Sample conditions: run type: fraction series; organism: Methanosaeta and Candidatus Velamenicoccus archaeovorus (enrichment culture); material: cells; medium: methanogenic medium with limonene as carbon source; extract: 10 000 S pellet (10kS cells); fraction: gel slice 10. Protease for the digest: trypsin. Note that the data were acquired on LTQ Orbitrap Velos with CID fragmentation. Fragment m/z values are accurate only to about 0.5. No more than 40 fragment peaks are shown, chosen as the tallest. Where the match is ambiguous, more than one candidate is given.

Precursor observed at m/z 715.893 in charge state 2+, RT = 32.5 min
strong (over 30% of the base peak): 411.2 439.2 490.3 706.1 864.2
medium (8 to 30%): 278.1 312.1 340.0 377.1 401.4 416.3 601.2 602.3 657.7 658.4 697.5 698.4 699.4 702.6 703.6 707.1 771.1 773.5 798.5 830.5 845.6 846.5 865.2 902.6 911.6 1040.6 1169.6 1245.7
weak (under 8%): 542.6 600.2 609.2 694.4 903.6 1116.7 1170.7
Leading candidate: GKETLEATAAQIAK, probability 99%
Mods: none; Elemental formula: C61H107N17O22; Share of listed intensity explained: 17%; Cleavages seen: 7 of 13; Precursor neutral mass: 1429.771 Da; Order not shown by the fragments: G1-K2, A9-K14
Annotated peaks:
702.6,y7
773.5,y8 +A
902.6,y9 +E
1116.7,y11 +TL
1245.7,y12 +E
416.3,b4
658.4,b6 +LE
830.5,b8 +AT
903.6,y9 iso1